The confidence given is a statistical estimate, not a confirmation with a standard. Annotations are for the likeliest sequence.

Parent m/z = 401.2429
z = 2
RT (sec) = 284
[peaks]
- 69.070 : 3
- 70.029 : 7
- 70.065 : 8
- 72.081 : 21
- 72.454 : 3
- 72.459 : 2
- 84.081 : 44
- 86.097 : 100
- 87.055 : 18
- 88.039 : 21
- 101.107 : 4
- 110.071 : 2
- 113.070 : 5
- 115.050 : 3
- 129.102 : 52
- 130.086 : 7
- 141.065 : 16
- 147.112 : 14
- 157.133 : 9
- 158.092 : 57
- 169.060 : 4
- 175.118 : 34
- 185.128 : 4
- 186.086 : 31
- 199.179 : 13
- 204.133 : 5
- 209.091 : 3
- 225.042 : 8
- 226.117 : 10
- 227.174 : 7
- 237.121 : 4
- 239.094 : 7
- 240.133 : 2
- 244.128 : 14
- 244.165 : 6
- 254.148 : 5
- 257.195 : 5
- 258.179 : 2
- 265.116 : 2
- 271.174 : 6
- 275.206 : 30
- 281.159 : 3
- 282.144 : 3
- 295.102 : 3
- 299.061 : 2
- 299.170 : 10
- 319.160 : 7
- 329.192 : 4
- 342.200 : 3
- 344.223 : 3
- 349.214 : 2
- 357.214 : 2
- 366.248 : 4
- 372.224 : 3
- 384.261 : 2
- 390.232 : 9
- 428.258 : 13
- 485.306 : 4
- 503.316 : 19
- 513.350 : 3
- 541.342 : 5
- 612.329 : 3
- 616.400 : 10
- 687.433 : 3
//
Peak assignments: 84.081: imm K-17 | 86.097: imm L/I | 87.055: a1 | 88.039: imm D | 101.107: imm K | 129.102: y1-18 | 130.086: y1-17 | 147.112: y1 | 157.133: int. AI-28 | 158.092: a2 | 169.060: b2-17 | 185.128: int. AI | 186.086: b2 | 199.179: int. IL-28 | 227.174: int. IL | 244.128: int. DK | 257.195: y2-18 | 258.179: y2-17 | 271.174: a3 | 275.206: y2 | 281.159: b3-18 | 282.144: b3-17 | 299.170: b3 | 342.200: int. ILD | 344.223: y6(2+) | 357.214: int. LDK | 372.224: y3-18 | 390.232: y3 | 485.306: y4-18 | 503.316: y4 | 616.400: y5 | 687.433: y6
Peptide matches:
  NAILDKK	0.99
Matched intensity: 72%
Cleavages seen: 6 of 6
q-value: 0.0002
Source protein: Chaperonin GroEL (groEL, A0A0K2G9S5)
Residues: 36-42
Observed mass: 800.471 Da

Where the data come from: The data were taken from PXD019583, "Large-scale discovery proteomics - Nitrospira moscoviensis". The origin of the sample is Nitrospira moscoviensis. Sample details: run type: fraction series; strain: M-1; genome: NZ_CP011801.1; material: cells; medium: NOB mineral salts medium with nitrite; setting: membrane bioreactor, steady state; extract: soluble protein fraction, high pH reversed-phase fractionated; fraction: high pH fraction 2. Peptides were generated by digestion with trypsin. Instrument used: Q Exactive.